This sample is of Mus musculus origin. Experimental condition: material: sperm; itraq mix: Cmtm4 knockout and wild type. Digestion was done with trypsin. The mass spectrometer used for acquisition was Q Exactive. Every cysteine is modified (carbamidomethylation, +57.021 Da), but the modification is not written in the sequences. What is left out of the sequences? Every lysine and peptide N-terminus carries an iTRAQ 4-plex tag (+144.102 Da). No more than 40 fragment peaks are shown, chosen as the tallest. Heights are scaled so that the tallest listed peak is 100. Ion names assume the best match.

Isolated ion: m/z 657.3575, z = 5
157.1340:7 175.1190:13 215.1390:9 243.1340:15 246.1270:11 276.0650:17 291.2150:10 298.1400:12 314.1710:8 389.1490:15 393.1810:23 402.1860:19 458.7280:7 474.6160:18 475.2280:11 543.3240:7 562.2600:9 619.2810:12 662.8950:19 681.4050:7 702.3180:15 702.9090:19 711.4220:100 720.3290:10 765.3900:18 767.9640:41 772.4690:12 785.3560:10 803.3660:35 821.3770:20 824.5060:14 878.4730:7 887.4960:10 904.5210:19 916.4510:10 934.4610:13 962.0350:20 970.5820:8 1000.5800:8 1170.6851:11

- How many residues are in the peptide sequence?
  Peptide length = 28 residues.

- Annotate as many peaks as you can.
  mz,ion
175.1190,y(1)
970.5820,y(7)
662.8950,y(10)^2
711.4220,y(11)^2
474.6160,y(11)^3
767.9640,y(12)^2
824.5060,y(13)^2
904.5210,y(14)^2
962.0350,y(15)^2
475.2280,b(4)
562.2600,b(5)
619.2810,b(6)
720.3290,b(7)
821.3770,b(8)
934.4610,b(9)
702.9090,y(11)-NH3^2
702.3180,b(7)-H2O
803.3660,b(8)-H2O
916.4510,b(9)-H2O
215.1390,internal TL
243.1340,internal LE
276.0650,internal DC
314.1710,internal LEA
389.1490,internal LDC

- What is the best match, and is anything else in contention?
  DGSASGTTLLEALDCILPPTRPTDKPLR, probability 99%

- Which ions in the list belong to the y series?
  y1, y7, y10, y11, y12, y13, y14 and y15.

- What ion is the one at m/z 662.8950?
  Ion: y(10)^2. m/z: 662.8950. Corresponds to the last 10 residues (PTRPTDKPLR), charge 2+.